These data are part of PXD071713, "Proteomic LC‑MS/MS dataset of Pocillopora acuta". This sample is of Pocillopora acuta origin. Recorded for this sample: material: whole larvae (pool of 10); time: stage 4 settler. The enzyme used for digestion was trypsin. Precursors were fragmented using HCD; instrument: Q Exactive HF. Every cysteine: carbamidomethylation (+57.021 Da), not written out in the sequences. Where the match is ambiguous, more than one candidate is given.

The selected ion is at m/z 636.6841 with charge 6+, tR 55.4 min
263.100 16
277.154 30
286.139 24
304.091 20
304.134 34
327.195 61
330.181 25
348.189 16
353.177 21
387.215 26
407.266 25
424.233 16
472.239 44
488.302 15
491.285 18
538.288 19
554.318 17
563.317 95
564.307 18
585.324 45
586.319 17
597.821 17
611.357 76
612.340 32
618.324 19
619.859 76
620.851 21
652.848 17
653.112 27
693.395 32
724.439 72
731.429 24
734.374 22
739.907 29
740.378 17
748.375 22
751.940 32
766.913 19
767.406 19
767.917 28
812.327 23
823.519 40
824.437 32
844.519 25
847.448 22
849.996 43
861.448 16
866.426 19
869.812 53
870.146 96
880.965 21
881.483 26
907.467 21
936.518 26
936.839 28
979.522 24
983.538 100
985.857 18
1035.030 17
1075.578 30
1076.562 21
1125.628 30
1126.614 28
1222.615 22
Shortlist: {"TLEQIYLFSLPIKEHEIIDFFLGSHLKDEVLK": "90%"}
Modifications: none
Formula: C181H280N40O50
Precursor mass error: +0.3 ppm
Share of listed intensity explained: 34%
Backbone bonds with an ion: 12 of 31
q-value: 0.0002
Precursor neutral mass: 3814.061 Da
Fragment annotation:
y(22)(3+) 13C	870.146
y(10)(2+)	563.317
y(11)(2+)	619.859
y(22)(3+)	869.812
b(5)	585.324
b(4)	472.239
y(14)(2+)	824.437
y(12)(2+)	693.395
y(10)	1125.628
y(24)(3+)	936.518
internal LFS-H2O	330.181
y(7)	844.519
y(6)	731.429
y(8)(2+)	491.285
y(10)-H2O(2+)	554.318
internal LFS	348.189
y(4)	488.302
Probable second peptide in the scan: DAVGSGGPNGLCVLGFFLK (3+), giving b(3) 286.139, y(3) 407.266, y(5) 611.357, y(6) 724.439, y(8) 983.538